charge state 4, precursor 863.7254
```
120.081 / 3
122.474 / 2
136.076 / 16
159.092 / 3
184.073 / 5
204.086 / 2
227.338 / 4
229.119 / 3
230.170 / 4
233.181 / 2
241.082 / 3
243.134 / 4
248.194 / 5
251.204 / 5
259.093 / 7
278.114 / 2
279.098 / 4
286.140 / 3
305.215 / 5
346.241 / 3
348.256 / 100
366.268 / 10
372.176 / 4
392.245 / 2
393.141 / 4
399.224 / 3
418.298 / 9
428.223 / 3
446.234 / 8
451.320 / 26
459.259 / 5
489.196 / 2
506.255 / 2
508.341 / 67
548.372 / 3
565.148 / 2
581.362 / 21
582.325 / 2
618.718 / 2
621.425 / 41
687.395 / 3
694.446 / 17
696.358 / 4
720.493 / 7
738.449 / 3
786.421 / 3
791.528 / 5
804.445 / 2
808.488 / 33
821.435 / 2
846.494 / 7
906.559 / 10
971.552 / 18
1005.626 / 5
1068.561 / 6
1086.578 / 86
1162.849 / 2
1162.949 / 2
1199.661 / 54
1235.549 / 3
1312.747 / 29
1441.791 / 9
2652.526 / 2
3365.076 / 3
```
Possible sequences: {"(+304.21)-LYLNYDLLEEAVDLVSEYVDAVLGK(+304.21)": 0.99}
PTMs: a TMTpro tag on the N-terminus and a TMTpro tag on K25; Elemental formula: C147[13C]14H253N29[15N]4O49; Calculated monoisotopic mass: 3450.8671 Da; Precursor error: +1.6 ppm; Intensity explained: 70%; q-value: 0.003; Protein match: Nucleoporin 160 (Nup160, D3ZBL6); Species: Rattus norvegicus; Neutral mass: 3450.872 Da; Order taken from the database: E10-Y18
Peak identities: immonium Y at 136.076, DL internal at 229.119, EE-H2O internal at 241.082, LE internal at 243.134, EE internal at 259.093, NY internal at 278.114, YD internal at 279.098, AVD internal at 286.140, intact tag at 305.215, LEE internal at 372.176, NYD internal at 393.141, AVDL internal at 399.224, b1 at 418.298, y1 at 451.320, y2 at 508.341, b2 at 581.362, y3 at 621.425, b3 at 694.446, y4 at 720.493, y5 at 791.528, b4 at 808.488, y6 at 906.559, b5 at 971.552, y7 at 1005.626, b6-H2O at 1068.561, b6 at 1086.578, b7 at 1199.661, b8 at 1312.747, b9 at 1441.791

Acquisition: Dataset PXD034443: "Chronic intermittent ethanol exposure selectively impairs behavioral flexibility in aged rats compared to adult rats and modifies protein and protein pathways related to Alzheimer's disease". Material from Rattus norvegicus was analysed. The sample: material: hippocampus; time: young adult (8 weeks old at start); tmt mix: ethanol gavage and water gavage rats; fraction: 18. Peptides were produced with trypsin as the protease. Source instrument: Q Exactive HF.